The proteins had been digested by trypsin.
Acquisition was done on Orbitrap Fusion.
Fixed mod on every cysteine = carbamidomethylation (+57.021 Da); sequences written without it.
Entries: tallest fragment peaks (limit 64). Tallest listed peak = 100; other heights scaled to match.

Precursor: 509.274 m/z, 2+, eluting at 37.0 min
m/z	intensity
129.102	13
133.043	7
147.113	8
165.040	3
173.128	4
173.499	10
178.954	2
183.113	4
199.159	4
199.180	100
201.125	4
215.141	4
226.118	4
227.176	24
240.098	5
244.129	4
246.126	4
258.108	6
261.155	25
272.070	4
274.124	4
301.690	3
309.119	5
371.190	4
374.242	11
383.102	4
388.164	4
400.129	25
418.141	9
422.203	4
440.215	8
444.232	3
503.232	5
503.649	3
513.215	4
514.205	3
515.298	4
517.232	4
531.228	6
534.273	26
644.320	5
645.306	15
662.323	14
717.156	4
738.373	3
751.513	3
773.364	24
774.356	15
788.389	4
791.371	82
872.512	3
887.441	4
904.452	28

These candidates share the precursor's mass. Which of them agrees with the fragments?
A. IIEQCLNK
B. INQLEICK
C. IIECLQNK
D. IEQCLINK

Answer: A, IIEQCLNK.

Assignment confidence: high
Fragment matches: 147.113 y1, 261.155 y2, 374.242 y3, 534.273 y4, 662.323 y5, 791.371 y6, 904.452 y7, 227.176 b2, 644.320 b5, 129.102 y1-H2O, 244.129 y2-NH3, 645.306 y5-NH3, 773.364 y6-H2O, 774.356 y6-NH3, 887.441 y7-NH3, 199.180 a2, 240.098 EQ-H2O internal, 246.126 CL-CO internal, 258.108 EQ internal, 274.124 CL internal, 371.190 IEQ internal, 388.164 CLN internal, 400.129 EQC-H2O internal, 418.141 EQC internal, 133.043 imm. C(cam)